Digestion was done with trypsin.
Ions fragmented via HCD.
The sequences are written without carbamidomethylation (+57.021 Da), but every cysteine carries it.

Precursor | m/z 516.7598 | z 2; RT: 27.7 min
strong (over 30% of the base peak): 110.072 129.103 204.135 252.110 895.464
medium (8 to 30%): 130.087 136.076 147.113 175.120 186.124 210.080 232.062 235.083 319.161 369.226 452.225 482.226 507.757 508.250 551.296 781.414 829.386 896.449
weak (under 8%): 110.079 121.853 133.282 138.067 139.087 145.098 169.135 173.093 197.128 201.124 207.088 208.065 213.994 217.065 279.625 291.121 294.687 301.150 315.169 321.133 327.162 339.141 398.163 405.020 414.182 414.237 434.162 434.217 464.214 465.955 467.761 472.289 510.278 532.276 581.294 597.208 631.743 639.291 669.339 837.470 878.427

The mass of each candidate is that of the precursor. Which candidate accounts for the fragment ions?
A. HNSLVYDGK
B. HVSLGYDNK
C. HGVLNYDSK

Answer: A

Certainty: 0.99
Peak identities:
imm(H): 110.072
y2: 204.135
y1-H2O: 129.103
b2: 252.110
y8: 895.464
y3: 319.161
y7: 781.414
b5: 551.296
b7: 829.386
y4: 482.226
prec-NH3^2: 508.250
y1: 147.113
imm(Y): 136.076
y1-NH3: 130.087
b4: 452.225
y2-H2O: 186.124
prec-H2O^2: 507.757
b2-NH3: 235.083
b4-H2O: 434.217
y5: 581.294
b3: 339.141
int(NSLV): 414.237
y8-NH3: 878.427
int(NSL): 315.169
int(SL): 201.124
y4-H2O: 464.214
b3-H2O: 321.133
y3-H2O: 301.150